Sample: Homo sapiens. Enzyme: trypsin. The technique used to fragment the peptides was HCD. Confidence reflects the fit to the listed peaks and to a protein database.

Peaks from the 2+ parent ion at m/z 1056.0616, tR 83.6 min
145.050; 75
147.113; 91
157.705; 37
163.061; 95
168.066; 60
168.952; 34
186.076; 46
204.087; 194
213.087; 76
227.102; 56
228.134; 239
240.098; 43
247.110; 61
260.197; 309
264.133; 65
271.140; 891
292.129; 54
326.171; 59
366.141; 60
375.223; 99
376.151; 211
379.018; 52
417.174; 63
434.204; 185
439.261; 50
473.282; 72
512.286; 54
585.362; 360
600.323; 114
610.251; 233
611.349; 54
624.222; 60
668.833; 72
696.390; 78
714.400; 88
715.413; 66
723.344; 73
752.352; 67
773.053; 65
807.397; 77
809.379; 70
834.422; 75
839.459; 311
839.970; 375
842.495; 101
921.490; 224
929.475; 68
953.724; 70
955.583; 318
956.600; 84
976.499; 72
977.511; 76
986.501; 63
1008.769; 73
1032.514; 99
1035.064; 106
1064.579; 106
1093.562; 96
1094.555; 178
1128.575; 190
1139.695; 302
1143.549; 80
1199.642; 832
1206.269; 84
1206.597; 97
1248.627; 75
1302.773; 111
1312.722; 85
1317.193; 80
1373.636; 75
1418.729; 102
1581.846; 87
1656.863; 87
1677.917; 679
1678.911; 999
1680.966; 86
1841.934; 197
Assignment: [Carbamyl]-VQYPDYYAIIKEPIDLK, probability 0.99
Modified residues: carbamylation on the N-terminus
Error: +4.7 ppm
Share of listed intensity explained: 48%
Bond coverage: 11 of 16
From protein: Protein polybromo-1 (PBRM1, Q86U86)
Protein's organism: Homo sapiens
Order not shown by the fragments: V1-Q2, P4-Y6, A8-I9, P13-I14
Ions assigned: y1 at 147.113; y2 at 260.197; b2 at 271.140; internal-PID at 326.171; y3 at 375.223; internal-YPD at 376.151; b3-NH3 at 417.174; b3 at 434.204; y5 at 585.362; internal-PDYYA at 610.251; y6-H2O at 696.390; y6 at 714.400; y14 2+ at 839.459; y7 at 842.495; y8 at 955.583; y16-NH3 2+ at 976.499; y10 at 1139.695; y11 at 1302.773; y14 at 1677.917; y14 M+1 at 1678.911